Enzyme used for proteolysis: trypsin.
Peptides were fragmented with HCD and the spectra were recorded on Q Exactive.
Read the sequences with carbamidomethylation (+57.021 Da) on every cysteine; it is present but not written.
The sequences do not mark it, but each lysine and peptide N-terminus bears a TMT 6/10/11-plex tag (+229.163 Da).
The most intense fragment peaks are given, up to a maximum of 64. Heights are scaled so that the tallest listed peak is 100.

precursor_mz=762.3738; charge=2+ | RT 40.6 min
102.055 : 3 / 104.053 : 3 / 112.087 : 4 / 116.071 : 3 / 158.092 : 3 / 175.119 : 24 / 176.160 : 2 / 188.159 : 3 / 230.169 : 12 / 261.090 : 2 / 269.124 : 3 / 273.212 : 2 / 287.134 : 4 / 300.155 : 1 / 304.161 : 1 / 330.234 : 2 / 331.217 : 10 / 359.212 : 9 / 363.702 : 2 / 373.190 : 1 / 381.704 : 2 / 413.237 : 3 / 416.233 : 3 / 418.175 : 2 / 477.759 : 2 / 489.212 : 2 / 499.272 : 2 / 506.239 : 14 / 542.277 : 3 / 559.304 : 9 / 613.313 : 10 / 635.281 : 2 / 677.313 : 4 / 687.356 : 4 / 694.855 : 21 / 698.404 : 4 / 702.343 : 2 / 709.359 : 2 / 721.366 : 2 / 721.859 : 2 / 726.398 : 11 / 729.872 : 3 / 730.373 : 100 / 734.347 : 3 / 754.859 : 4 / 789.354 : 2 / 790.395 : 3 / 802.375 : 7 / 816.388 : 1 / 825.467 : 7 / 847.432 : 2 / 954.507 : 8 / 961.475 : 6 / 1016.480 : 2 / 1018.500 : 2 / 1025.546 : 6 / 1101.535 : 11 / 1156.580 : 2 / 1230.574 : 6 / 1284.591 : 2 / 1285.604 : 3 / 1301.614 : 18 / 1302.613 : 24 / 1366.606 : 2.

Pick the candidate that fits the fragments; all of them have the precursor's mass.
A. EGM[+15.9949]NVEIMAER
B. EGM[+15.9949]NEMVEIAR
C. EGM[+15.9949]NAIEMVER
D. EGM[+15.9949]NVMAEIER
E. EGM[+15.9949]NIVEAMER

EGM[+15.9949]NIVEAMER, candidate E. For the b and y ions, the match counts are 9 for A, 6 for B, 7 for C, 7 for D and 12 for E.

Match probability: 0.99
Ion assignments:
- 102.055: Imm-E
- 104.053: Imm-M
- 112.087: Imm-R-NH3
- 158.092: y1-NH3
- 175.119: y1
- 230.169: whole tag
- 287.134: y2-NH3
- 300.155: int(VEA)
- 304.161: y2
- 331.217: a1
- 359.212: b1
- 413.237: int(IVEA)
- 416.233: b2
- 418.175: y3-NH3
- 489.212: y4-NH3
- 499.272: b3-CH4SO
- 506.239: y4
- 613.313: b4-CH4SO
- 635.281: y5
- 677.313: b4
- 726.398: b5-CH4SO
- 730.373: prec-CH4SO++
- 734.347: y6
- 790.395: b5
- 825.467: b6-CH4SO
- 847.432: y7
- 954.507: b7-CH4SO
- 961.475: y8
- 1018.500: b7
- 1025.546: b8-CH4SO
- 1101.535: y10-CH4SO
- 1156.580: b9-CH4SO